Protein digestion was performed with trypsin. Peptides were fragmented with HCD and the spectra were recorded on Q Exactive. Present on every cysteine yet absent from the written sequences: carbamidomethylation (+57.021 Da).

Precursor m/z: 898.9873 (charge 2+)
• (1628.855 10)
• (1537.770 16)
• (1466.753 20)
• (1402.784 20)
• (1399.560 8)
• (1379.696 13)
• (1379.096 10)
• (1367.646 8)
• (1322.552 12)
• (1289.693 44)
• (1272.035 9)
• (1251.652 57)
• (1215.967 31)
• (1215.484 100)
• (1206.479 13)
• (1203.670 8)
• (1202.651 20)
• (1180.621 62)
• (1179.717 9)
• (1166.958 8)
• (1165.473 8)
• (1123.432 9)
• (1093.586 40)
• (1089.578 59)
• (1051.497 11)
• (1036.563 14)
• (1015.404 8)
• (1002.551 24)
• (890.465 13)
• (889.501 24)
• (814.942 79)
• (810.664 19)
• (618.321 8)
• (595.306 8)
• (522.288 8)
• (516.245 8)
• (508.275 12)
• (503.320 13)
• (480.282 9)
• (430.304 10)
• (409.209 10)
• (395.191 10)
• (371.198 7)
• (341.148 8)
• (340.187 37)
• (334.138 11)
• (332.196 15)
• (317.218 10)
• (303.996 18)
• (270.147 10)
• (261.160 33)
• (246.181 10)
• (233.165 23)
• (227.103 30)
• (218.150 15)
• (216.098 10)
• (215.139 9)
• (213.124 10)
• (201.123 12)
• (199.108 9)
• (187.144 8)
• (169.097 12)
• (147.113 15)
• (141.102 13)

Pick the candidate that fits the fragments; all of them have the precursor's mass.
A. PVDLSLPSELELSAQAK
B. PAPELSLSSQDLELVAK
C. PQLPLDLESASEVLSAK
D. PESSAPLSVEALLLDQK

B, peptide PAPELSLSSQDLELVAK. Looking at matched b and y ions, we get 3 for A, 16 for B, 3 for C and 2 for D.

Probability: 0.99
Peak assignments:
ion	m/z
y15++	814.94
y10	1089.58
y12	1289.69
PEL internal	340.19
y9	1002.55
y13	1402.78
y11	1202.65
y2	218.15
y1	147.11
a2	141.10
prec-NH3++	890.47
y2-NH3	201.12
b2	169.10
b5	508.28
y3	317.22
b4	395.19
y15	1628.86
y4	430.30
a5	480.28
b13	1367.65
b6	595.31